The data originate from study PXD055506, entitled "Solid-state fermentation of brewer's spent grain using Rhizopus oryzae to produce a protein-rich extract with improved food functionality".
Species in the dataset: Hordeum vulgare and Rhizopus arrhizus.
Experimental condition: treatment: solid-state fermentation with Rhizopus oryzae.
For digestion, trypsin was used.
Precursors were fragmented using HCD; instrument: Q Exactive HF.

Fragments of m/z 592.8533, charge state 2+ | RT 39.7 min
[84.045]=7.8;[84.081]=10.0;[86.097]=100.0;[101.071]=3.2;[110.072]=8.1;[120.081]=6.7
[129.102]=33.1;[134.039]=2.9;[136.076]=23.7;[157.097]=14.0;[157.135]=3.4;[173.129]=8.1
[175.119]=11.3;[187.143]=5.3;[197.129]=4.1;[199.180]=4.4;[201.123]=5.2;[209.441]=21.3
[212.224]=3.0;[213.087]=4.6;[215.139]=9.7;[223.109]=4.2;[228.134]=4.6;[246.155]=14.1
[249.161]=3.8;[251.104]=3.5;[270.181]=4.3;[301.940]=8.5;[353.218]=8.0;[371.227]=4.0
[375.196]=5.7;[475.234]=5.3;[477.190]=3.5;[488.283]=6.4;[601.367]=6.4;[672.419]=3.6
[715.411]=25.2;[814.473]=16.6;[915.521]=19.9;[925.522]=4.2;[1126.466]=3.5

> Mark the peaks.
y1 = 175.119 | y2 = 246.155 | y3 = 375.196 | y4 = 488.283 | y5 = 601.367 | y6 = 715.411 | y7 = 814.473 | y8 = 915.521 | b2 = 157.097 | b3 = 270.181 | b4 = 371.227 | b4-H2O = 353.218 | a2 = 129.102 | TV-CO internal = 173.129 | LT-CO internal = 187.143 | LT-H2O internal = 197.129 | TV internal = 201.123 | LT internal = 215.139 | NL internal = 228.134 | imm E-H2O = 84.045 | imm L/I = 86.097

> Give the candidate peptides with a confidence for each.
GVLTVNLIEAR
P(correct): 0.99

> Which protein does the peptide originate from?
C2 domain-containing protein (G6F51_001056, A0A9P6YMV4, Rhizopus oryzae), residues 10 to 20 (not unique: other genes encoding it, 2).

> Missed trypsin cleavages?
None.

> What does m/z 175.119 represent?
That peak, m/z 175.119, is y1: the last residue (R), charge 1+.

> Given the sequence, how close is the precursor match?
The calculated m/z is 592.8535, so the error is -0.4 ppm.